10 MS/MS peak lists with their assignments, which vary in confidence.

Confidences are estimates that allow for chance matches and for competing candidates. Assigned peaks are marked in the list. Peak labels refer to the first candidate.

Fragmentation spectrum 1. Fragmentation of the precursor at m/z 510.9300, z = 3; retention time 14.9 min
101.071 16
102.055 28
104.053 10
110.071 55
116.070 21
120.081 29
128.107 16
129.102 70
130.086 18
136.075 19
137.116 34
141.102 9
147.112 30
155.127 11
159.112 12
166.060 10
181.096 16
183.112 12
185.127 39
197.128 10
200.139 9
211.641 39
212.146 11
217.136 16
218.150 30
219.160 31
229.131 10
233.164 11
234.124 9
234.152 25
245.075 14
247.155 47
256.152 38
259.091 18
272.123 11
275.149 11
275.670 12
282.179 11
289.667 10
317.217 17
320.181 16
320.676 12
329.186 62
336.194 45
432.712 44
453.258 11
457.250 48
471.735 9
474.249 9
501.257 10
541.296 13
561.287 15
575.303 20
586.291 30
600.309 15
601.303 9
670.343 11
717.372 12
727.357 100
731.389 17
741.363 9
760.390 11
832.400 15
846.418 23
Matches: no confident match

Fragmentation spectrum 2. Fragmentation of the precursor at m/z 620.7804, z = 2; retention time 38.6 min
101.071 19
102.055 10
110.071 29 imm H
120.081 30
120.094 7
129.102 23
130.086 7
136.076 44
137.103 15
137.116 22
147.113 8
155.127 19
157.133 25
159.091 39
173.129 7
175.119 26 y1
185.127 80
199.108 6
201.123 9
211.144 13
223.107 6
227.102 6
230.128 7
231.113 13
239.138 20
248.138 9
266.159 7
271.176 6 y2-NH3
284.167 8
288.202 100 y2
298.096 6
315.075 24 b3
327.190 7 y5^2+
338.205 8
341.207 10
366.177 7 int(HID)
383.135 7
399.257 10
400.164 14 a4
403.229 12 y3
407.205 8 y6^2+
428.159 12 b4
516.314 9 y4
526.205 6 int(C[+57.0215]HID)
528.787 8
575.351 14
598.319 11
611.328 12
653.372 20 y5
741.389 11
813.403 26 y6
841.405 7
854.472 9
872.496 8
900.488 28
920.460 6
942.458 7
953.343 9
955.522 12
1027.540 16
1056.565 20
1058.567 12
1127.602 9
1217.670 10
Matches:
  C[+39.9949]GNIC[+57.0215]HIDLR (fair, 70%)

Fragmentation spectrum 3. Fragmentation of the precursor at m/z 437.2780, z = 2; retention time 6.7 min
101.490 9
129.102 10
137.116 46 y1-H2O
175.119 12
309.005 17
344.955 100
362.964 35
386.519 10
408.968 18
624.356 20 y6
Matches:
  K[+8.0142]IAQQAAK[+8.0142] (tentative, 60%)

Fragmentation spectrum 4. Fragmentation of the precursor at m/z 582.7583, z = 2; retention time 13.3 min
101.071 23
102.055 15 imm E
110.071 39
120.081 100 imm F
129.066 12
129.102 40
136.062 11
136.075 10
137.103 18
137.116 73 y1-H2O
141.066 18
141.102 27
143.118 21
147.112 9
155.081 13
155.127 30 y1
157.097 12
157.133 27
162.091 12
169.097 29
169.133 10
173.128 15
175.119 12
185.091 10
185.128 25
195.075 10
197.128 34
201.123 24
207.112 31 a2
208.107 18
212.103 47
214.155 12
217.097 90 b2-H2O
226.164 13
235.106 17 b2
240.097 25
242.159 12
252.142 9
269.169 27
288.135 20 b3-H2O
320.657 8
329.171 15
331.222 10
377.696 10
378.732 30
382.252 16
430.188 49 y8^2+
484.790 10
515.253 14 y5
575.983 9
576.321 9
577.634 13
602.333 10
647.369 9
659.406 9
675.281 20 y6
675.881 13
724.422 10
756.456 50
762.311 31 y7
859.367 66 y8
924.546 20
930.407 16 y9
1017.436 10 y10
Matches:
  FSAPSC[+57.0215]GSSEK[+8.0142] (firm, 99%)
Mods: carbamidomethylation on C6 and a heavy SILAC label on K11
Molecular formula: C41[13C]6H73N11[15N]2O19S
Monoisotopic mass: 1163.5008 Da
Mass error: +1.0 ppm
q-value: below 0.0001

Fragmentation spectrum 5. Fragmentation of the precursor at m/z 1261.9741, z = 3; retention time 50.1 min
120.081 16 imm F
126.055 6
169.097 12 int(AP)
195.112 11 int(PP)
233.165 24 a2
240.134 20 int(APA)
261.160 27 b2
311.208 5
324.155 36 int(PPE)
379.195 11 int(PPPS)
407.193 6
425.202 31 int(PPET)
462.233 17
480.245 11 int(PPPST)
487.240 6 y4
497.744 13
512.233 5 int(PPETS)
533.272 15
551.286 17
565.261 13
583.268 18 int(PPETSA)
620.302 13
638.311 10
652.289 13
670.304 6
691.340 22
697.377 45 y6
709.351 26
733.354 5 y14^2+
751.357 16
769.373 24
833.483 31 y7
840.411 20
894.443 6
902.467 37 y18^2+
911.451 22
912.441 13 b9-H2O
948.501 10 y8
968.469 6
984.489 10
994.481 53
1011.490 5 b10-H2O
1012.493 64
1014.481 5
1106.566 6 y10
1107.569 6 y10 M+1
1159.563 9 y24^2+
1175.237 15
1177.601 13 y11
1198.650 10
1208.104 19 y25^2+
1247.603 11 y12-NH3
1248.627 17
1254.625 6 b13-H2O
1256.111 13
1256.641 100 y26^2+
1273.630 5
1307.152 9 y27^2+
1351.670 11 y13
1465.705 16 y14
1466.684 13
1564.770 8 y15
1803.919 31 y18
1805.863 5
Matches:
  IFPPETSASVAATPPPSTASAPAAVNSSASADK[+8.0142]PLSNMK[+8.0142] (good, 90%)
Mods: a heavy SILAC label on K33 and a heavy SILAC label on K39
Molecular formula: C151[13C]12H263N39[15N]4O57S
Monoisotopic mass: 3782.9008 Da
Mass error: -0.1 ppm
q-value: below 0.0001

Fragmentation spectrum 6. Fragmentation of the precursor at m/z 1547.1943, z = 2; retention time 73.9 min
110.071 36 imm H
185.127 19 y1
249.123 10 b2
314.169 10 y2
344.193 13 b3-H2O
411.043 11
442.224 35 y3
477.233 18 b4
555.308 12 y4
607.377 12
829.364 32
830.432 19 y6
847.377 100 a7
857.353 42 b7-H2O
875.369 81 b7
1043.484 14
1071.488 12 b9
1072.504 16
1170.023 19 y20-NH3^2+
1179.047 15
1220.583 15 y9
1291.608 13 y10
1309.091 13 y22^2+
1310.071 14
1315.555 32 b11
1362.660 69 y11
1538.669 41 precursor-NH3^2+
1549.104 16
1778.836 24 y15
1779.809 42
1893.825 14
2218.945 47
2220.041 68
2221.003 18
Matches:
  FTLDC[+57.0215]THPVEDGIMDAANFEQFLQER[+10.0083] (firm, 99%)
Mods: carbamidomethylation on C5 and a heavy SILAC label on R26
Molecular formula: C128[13C]6H199N31[15N]4O45S2
Monoisotopic mass: 3092.3883 Da
Mass error: -4.6 ppm
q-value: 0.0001

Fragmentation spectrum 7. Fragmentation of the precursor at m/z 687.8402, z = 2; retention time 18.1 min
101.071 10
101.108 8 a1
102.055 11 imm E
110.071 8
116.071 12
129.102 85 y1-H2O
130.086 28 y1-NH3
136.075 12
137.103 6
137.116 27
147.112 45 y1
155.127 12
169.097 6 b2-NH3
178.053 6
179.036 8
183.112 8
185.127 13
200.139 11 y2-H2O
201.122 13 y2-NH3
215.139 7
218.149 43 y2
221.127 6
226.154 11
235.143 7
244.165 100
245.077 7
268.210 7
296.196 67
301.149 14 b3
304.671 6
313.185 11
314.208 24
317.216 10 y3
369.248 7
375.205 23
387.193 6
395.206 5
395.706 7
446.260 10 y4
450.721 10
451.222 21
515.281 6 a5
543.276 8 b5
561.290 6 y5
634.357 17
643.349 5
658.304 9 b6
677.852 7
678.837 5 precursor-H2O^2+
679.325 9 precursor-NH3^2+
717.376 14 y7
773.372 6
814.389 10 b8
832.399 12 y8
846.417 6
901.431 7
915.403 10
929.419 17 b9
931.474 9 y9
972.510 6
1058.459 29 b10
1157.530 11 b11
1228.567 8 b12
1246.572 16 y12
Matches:
  KGDE[+14.0157]VDGVDEVAK (good, 85%)
Mods: methylation on E4
Molecular formula: C57H95N15O24
Monoisotopic mass: 1373.6674 Da
Mass error: -1.2 ppm
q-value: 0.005

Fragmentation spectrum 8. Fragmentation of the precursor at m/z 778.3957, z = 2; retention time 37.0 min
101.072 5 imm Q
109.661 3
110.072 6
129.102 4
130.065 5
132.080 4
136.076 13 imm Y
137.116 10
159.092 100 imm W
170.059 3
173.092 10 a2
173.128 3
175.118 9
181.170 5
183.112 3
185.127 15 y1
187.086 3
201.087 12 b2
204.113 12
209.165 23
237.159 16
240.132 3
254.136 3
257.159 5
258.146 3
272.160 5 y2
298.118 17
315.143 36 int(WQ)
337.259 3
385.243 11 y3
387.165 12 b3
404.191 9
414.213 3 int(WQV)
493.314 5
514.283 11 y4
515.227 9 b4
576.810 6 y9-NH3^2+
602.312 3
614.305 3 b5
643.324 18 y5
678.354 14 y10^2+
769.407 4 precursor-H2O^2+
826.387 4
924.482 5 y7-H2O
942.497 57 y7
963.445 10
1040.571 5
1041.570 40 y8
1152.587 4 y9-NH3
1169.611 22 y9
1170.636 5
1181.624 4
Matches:
  AEWQVYK[+8.0142]EEISR[+10.0083] (firm, 99%)
Mods: a heavy SILAC label on K7 and a heavy SILAC label on R12
Molecular formula: C57[13C]12H104N12[15N]6O22
Monoisotopic mass: 1554.7797 Da
Mass error: -1.8 ppm
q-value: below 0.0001

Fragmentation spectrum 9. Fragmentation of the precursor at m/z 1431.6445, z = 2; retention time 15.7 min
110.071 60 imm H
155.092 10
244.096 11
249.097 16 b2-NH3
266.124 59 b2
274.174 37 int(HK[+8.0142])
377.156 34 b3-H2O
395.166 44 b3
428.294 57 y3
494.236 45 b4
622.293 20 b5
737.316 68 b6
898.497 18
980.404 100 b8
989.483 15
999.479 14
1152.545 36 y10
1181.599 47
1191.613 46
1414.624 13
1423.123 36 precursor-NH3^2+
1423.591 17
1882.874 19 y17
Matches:
  HQEVQDQDPVFQGSDSSGYQSDHK[+8.0142]K[+8.0142] (good, 90%)
Mods: a heavy SILAC label on K24 and a heavy SILAC label on K25
Molecular formula: C107[13C]12H176N32[15N]4O46
Monoisotopic mass: 2861.2823 Da
Mass error: -2.8 ppm
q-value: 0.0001

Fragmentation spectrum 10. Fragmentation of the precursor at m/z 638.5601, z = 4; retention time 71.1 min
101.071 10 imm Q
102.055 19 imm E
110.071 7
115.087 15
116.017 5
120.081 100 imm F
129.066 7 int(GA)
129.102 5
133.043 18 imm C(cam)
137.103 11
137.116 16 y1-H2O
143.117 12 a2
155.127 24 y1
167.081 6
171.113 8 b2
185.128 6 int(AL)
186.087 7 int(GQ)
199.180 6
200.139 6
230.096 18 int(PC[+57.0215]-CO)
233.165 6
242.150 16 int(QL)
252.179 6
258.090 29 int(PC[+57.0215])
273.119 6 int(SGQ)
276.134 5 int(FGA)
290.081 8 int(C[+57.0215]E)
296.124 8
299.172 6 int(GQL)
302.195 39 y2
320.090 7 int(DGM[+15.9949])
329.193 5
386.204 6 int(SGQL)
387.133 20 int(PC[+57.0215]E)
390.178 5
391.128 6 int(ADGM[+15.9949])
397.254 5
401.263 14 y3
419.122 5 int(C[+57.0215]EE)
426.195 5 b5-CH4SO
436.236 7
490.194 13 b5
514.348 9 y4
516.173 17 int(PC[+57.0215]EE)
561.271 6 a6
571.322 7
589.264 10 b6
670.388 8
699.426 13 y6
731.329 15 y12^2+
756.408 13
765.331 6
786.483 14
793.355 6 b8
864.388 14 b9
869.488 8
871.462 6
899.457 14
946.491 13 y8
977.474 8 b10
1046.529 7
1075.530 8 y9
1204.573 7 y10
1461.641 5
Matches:
  VADGM[+15.9949]VFGALLPC[+57.0215]EEC[+57.0215]SGQLVFK[+8.0142] (firm, 99%)
Mods: oxidation on M5, carbamidomethylation on C13, carbamidomethylation on C16 and a heavy SILAC label on K23
Molecular formula: C105[13C]6H175N25[15N]2O35S3
Monoisotopic mass: 2550.2048 Da
Mass error: +2.5 ppm
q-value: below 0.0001

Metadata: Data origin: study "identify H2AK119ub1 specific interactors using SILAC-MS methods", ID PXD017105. organism=Homo sapiens. The protease here was trypsin. These are HCD spectra acquired on Q Exactive.